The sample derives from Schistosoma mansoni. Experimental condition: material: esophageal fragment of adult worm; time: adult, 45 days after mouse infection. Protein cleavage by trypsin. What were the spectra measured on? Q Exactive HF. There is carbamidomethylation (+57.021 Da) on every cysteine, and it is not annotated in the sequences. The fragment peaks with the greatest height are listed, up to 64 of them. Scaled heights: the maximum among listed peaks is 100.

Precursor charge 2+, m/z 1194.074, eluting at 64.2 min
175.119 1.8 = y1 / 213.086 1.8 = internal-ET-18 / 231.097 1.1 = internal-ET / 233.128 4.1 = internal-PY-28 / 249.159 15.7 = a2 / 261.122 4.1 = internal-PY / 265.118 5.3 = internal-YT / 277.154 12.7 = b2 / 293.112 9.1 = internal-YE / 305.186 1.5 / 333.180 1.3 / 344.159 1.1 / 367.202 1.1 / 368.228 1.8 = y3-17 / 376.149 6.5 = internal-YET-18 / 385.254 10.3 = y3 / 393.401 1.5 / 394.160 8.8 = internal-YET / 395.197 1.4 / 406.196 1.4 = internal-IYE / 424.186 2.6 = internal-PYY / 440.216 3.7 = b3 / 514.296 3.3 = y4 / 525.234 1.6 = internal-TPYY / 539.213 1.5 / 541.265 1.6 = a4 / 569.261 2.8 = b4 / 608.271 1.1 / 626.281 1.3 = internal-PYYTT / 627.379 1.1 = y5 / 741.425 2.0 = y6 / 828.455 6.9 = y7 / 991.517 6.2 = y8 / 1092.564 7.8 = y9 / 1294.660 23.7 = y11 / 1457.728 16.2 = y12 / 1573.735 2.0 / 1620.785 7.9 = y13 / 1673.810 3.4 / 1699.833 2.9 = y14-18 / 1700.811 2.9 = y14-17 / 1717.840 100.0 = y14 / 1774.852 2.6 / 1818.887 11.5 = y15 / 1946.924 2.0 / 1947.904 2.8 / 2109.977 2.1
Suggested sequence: YIYETPYYTTTYSNIEPIR
Match confidence: very high
Elemental formula: C112H159N23O35 | Calculated monoisotopic mass: 2386.1369 Da | Explained intensity: 92% | Backbone bonds with an ion: 15 of 18 | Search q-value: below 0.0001